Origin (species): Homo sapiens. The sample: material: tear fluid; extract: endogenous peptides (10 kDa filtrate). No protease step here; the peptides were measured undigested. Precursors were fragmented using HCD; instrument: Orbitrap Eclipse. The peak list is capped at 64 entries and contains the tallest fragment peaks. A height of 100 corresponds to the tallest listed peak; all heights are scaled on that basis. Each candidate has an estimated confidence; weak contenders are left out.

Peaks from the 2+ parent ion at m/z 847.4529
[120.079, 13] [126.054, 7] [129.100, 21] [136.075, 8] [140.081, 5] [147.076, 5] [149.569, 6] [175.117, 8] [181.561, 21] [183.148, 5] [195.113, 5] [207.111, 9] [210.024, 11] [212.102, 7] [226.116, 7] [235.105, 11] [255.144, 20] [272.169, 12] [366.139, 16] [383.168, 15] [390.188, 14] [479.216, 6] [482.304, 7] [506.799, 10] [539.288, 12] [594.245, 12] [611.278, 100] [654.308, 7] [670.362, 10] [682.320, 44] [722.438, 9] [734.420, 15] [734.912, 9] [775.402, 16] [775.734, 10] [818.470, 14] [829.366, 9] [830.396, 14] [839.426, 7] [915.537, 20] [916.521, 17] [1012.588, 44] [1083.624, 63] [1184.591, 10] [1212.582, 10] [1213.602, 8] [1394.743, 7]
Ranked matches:
1) [Gln->pyro-Glu]-QDRLDAPPPPAAPLPR	almost certain
Bonds covered: 9 of 15
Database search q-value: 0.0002
Protein: Sortilin (SORT1, Q99523)
Residues: 34-49
Neutral mass: 1692.891 Da
Order not shown by the fragments: Q1-D2, L4-D5, P9-A12, P13-L14
Peaks accounted for: 175.117 is y1 | 195.113 is internal PP | 255.144 is y2-17 | 272.169 is y2 | 366.139 is b3-17 | 383.168 is b3 | 479.216 is b4-17 | 482.304 is y4 | 506.799 is y10^2+ | 594.245 is b5-17 | 611.278 is b5 | 682.320 is b6 | 734.420 is y14^2+ | 818.470 is y8 | 915.537 is y9 | 1012.588 is y10 | 1083.624 is y11 | 1184.591 is a12 | 1212.582 is b12